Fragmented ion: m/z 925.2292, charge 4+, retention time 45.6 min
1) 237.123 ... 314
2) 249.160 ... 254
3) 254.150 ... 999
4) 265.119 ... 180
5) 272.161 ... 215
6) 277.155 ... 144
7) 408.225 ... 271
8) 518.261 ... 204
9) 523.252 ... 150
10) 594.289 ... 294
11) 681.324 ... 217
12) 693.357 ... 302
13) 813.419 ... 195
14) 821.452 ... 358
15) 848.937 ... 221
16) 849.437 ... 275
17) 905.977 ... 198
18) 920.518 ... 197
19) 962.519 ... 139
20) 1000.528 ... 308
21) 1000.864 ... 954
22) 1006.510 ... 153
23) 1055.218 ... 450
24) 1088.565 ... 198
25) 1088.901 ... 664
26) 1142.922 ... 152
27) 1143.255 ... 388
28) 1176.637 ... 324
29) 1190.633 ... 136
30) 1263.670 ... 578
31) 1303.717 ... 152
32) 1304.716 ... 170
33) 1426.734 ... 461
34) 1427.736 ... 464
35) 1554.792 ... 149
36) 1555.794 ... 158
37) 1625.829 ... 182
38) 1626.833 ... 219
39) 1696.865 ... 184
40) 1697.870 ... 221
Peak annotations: 254.15 b_3-H2O, 1000.86 y_27³⁺ 13C, 1088.90 y_29³⁺ 13C, 1263.67 y_12, 1427.74 y_13 13C, 1426.73 y_13, 1143.26 y_30³⁺ 13C, 821.45 y_7, 1176.64 y_11, 237.12 internal YT-CO, 1000.53 y_27³⁺, 693.36 y_6, 594.29 y_5, 849.44 y_16²⁺ 13C, 408.23 y_3, 1697.87 y_16 13C, 848.94 y_16²⁺, 1626.83 y_15 13C, 681.32 b_6-H2O, 272.16 b_3, 518.26 b_5-H2O, 1088.57 y_29³⁺, 920.52 y_8, 813.42 y_15²⁺, 1696.87 y_16, 1625.83 y_15, 265.12 internal YT, 1555.79 y_14 13C, 1142.92 y_30³⁺, 523.25 y_4, 1554.79 y_14, 277.16 y_2-NH3
What it could be:
1. GTLYTYPENFRAYKALIAAQYSGAQVKVADNFK, strong, 90%
Modified residues: none
Molecular formula: C171H257N43O49
Monoisotopic mass: 3696.8940 Da
Explained intensity: 86%
Cleavages seen: 15 of 32
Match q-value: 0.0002
From protein: Elongation factor 1-gamma (eEF1gamma, Q9NJH0)
Location: 4-36
Species: Drosophila melanogaster
Order not fixed by the main ion series: G1-L3, T5-Y6, P7-I17, G23-Q25, N31-K33

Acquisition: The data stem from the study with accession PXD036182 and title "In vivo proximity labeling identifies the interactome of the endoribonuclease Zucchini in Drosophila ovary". Derived from Drosophila melanogaster. The sample: material: ovary; extract: streptavidin-enriched biotinylated peptides. Cleaved with trypsin. Instrument and fragmentation method: Orbitrap Eclipse, HCD.